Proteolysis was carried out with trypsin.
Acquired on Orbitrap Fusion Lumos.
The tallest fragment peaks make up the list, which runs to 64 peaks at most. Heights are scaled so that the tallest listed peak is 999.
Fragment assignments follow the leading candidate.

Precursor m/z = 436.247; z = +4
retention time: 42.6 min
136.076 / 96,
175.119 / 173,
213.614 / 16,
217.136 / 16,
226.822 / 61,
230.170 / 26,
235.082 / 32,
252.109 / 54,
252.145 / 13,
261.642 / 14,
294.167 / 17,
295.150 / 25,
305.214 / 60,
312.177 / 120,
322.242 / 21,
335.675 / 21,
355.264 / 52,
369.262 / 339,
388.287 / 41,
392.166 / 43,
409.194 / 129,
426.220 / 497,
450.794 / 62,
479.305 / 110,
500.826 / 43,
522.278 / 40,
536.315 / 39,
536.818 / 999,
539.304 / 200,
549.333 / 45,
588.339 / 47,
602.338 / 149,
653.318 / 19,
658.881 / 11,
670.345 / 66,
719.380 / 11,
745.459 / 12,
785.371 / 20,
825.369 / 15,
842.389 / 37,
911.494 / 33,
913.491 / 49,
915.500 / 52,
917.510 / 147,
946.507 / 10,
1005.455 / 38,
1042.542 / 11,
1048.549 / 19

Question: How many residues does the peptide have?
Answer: Length: 9 residues.

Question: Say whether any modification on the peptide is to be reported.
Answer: Yes: a TMTpro tag on the N-terminus and a TMTpro tag on K1.

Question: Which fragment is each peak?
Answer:
- 175.119: y1 +R
- 312.177: y2 +H
- 426.220: y3 +N
- 213.614: y3^2
- 539.304: y4 +I
- 670.345: y5 +M
- 335.675: y5^2
- 785.371: y6 +D
- 842.389: y7 +G
- 1005.455: y8 +Y
- 369.262: b1^2 +(+304.21)-K(+304.21)
- 450.794: b2^2 +Y
- 479.305: b3^2 +G
- 536.818: b4^2 +D
- 602.338: b5^2 +M
- 658.881: b6^2 +I
- 294.167: y2-H2O
- 295.150: y2-NH3
- 409.194: y3-NH3
- 522.278: y4-NH3
- 261.642: y4-NH3^2
- 653.318: y5-NH3
- 825.369: y7-NH3
- 252.109: internal NH
- 136.076: Y immonium
- 305.214: whole tag

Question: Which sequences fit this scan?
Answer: {"(+304.21)-K(+304.21)YGDMINHR": "99%"}

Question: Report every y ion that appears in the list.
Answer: y1, y2, y3, y4, y5, y6, y7 and y8.

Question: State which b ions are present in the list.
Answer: b1, b2, b3, b4, b5 and b6.

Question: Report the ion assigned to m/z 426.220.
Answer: The signal at m/z 426.220 corresponds to y3, namely the last 3 residues (NHR), charge 1+.